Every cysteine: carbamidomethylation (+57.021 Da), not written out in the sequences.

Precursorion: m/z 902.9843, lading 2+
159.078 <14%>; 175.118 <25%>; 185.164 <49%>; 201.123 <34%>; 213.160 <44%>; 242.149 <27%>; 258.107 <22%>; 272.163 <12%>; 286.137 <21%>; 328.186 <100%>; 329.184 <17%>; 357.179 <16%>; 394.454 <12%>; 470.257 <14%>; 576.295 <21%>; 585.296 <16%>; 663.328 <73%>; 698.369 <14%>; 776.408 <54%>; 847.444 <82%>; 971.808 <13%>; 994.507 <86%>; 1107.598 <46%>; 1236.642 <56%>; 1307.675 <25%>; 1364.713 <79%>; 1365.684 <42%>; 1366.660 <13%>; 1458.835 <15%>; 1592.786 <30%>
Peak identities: y1 175.118 | y5 576.295 | y6 663.328 | y7 776.408 | y8 847.444 | y9 994.507 | y10 1107.598 | y11 1236.642 | y12 1307.675 | y13 1364.713 | y15 1592.786 | b2 213.160 | b3 328.186 | b7 698.369 | a2 185.164 | internal SA 159.078 | internal IS 201.123 | internal IGA 242.149 | internal GAE 258.107 | internal AIS 272.163 | internal DIG 286.137 | internal DIGA 357.179
Hits:
#1 IVDIGAELFAISAACVR: firm
Formula: C80H133N21O24S
Calculated monoisotopic mass: 1803.9553 Da
Share of listed intensity explained: 87%
Bonds covered: 12 of 16
Precursor neutral mass: 1803.954 Da

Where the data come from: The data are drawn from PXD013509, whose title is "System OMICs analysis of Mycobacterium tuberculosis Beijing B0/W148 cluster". Biological source: Mycobacterium tuberculosis. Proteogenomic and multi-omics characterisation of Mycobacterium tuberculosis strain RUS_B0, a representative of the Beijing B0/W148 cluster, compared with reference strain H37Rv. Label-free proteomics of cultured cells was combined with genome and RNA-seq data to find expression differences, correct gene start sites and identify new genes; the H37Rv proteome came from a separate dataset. Cells grown statically in Middlebrook 7H9 with OADC, bead-beating lysis, SDS/DTT, 1D SDS-PAGE, in-gel trypsin digestion (fractionated or total load), C18 cleanup; nano-LC C18 with Q Exactive HF, data-dependent top-25 HCD. Experimental condition: material: cells; medium: Middlebrook 7H9 with OADC; extract: whole-cell lysate, in-gel trypsin digest. Digestion protease: trypsin.